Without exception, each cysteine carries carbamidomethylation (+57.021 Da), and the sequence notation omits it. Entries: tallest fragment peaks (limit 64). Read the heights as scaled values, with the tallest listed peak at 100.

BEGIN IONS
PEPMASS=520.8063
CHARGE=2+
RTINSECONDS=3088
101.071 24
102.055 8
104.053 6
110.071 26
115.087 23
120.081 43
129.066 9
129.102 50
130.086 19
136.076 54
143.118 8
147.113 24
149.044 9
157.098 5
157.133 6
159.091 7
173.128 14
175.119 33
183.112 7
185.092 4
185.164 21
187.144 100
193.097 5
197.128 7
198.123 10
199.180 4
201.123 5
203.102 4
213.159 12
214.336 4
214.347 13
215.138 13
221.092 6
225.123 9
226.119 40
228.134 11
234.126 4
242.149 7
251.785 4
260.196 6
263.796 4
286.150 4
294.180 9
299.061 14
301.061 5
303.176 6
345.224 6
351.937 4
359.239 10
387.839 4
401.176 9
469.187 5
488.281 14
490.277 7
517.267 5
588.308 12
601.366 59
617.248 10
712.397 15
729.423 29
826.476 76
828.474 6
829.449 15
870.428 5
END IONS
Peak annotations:
175.12	y1
359.24	y3
488.28	y4
601.37	y5
729.42	y6
826.48	y7
215.14	b2
712.40	y6-NH3
197.13	b2-H2O
294.18	b3-H2O
187.14	a2
101.07	immonium Q
102.06	immonium E
Putative peptide: TLPQLEALR
Confidence: 99%
PTMs: none | Chemical formula: C46H81N13O14 | Calculated monoisotopic mass: 1039.6026 Da | Protein: Nucleolar pre-ribosomal-associated protein 1 (Urb1, Q571H0) | Taxon: Mus musculus | Neutral mass: 1039.598 Da

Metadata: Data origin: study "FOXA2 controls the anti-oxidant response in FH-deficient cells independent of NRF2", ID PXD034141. The sample originates from Mus musculus. Sample details: strain: Fh1-/- clone 1 cell line; material: cells; genotype: Fh1 knockout; time: 48 hours culture; extract: RIME immunoprecipitation, on-bead tryptic digest. The digest was prepared with trypsin. Spectra were recorded on Q Exactive HF using HCD fragmentation.